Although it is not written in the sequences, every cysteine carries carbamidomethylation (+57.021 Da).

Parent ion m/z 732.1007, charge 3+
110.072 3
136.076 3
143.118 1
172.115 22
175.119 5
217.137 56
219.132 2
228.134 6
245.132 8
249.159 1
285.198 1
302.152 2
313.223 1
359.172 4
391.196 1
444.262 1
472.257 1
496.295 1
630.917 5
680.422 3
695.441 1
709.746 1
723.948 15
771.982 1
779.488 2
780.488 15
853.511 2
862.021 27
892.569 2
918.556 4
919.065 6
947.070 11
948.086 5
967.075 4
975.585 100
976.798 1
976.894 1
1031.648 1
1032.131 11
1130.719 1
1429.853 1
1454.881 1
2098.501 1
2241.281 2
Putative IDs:
1) MIGGLYLGELVRLVLAHLAR | 99%
Modifications: none; Molecular formula: C101H172N28O24S; Theoretical neutral mass: 2193.2820 Da; Precursor error: -0.8 ppm; Protein match: Hexokinase-3 (HK3, P52790); Species: Homo sapiens
Annotation:
| m/z | ion |
|---|---|
| 110.072 | Imm-H |
| 136.076 | Imm-Y |
| 175.119 | y1+ |
| 217.137 | a2+ |
| 228.134 | internal IGG |
| 245.132 | b2+ |
| 302.152 | b3+ |
| 359.172 | b4+ |
| 391.196 | internal GGLY |
| 444.262 | a5+ |
| 472.257 | b5+ |
| 496.295 | y4+ |
| 630.917 | y11++ |
| 680.422 | y6+ |
| 695.441 | y12++ |
| 723.948 | y13++ |
| 771.982 | y14-NH3++ |
| 779.488 | y7+ |
| 780.488 | y14++ |
| 853.511 | y15-NH3++ |
| 862.021 | y15++ |
| 892.569 | y8+ |
| 918.556 | y16++ |
| 919.065 | y16++ iso1 |
| 947.070 | y17++ |
| 967.075 | y18-NH3++ |
| 975.585 | y18++ |
| 1031.648 | y9-NH3+ |
| 1032.131 | y19++ |
| 1130.719 | y10-NH3+ |
| 1429.853 | y13-NH3+ |

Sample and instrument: Source organism: Homo sapiens. Digestion was done with trypsin. Frag. method: HCD.